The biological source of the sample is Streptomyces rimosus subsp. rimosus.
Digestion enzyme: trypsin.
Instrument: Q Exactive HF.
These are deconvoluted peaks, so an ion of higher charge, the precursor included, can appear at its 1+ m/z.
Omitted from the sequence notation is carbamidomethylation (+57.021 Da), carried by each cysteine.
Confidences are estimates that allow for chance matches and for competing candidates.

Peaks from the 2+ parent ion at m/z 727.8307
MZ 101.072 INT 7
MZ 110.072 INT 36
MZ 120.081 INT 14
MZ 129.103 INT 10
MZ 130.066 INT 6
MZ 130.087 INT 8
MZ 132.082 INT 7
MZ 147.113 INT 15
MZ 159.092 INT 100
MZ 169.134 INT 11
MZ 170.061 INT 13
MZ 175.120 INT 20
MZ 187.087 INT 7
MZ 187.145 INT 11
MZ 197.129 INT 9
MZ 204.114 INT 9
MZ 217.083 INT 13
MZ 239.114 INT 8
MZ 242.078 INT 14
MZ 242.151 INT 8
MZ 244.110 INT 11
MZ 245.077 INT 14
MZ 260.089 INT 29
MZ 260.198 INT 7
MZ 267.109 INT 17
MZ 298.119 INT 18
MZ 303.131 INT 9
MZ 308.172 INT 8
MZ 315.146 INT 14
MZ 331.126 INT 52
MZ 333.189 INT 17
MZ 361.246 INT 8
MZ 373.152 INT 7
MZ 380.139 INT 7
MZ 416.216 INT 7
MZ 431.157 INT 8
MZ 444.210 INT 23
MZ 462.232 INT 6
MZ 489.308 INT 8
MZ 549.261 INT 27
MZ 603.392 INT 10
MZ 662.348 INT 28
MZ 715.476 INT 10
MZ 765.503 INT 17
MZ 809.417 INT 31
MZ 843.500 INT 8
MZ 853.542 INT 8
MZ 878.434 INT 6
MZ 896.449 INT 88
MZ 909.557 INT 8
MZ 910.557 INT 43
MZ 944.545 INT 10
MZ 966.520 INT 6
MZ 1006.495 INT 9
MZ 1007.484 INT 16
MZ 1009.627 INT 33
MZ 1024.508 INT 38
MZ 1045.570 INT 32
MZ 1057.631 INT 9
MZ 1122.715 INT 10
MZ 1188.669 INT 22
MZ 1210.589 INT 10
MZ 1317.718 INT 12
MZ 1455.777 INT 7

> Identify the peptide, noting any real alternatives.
{"DEWQSFLSEGTR": 0.99}

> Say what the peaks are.
imm W at 159.09 | y8 at 896.45 | y9 at 1024.51 | y7 at 809.42 | y6 at 662.35 | y5 at 549.26 | y1 at 175.12 | y3 at 333.19 | y9-NH3 at 1007.48 | internal WQ at 315.15 | imm F at 120.08 | b2 at 245.08 | a2 at 217.08 | y10 at 1210.59 | y9-H2O at 1006.50 | b3 at 431.16 | imm Q at 101.07 | y4 at 462.23 | y8-H2O at 878.43

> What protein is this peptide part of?
Pyridoxamine 5'-phosphate oxidase (SRIMR7_04635, A0ABY3YYT2), residues 8 to 19.

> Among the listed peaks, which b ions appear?
b2 and b3.

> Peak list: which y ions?
y1, y3, y4, y5, y6, y7, y8, y9 and y10.